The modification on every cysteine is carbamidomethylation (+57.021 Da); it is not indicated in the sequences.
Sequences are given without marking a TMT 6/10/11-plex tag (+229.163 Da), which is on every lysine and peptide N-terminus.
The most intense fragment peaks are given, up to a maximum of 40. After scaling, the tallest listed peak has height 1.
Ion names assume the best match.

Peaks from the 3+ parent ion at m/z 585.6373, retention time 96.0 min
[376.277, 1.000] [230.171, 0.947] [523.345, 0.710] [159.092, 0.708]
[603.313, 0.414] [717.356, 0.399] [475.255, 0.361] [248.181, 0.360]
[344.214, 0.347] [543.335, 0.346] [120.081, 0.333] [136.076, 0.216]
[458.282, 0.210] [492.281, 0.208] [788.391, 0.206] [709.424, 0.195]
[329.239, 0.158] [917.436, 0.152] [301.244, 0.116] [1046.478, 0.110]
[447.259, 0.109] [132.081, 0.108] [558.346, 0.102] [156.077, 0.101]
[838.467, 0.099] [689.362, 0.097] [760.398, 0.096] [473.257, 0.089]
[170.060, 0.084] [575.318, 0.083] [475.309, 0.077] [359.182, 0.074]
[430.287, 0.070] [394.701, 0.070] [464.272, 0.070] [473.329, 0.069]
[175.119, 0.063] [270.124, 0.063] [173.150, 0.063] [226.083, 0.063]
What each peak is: 120.08 -> imm(F), 159.09 -> imm(W), 230.17 -> intact tag, 344.21 -> b1, 376.28 -> y1, 447.26 -> a2, 475.26 -> b2, 523.35 -> y2, 575.32 -> a3, 603.31 -> b3, 689.36 -> a4, 709.42 -> y3, 717.36 -> b4, 760.40 -> a5, 788.39 -> b5, 838.47 -> y4, 917.44 -> b6, 1046.48 -> b7
Best candidate: NMQNAEEWFK
Estimated confidence: 99%
PTMs: only the fixed ones
Chemical formula: C73[13C]8H121N17[15N]2O22S
Theoretical neutral mass: 1753.8863 Da
Precursor mass error: +2.1 ppm
Bond coverage: 9 of 9
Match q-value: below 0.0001
Taxon: Mus musculus
Measured neutral mass: 1753.890 Da
Residues whose order the peaks leave open: none

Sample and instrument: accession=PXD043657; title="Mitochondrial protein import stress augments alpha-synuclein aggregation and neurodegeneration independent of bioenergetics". The sample originates from Mus musculus. Sample conditions: material: spinal cord, Triton X-100 insoluble fraction; extract: 0.5% Triton X-100 insoluble fraction. For digestion, trypsin was used. Note that the instrument was Orbitrap Fusion Lumos.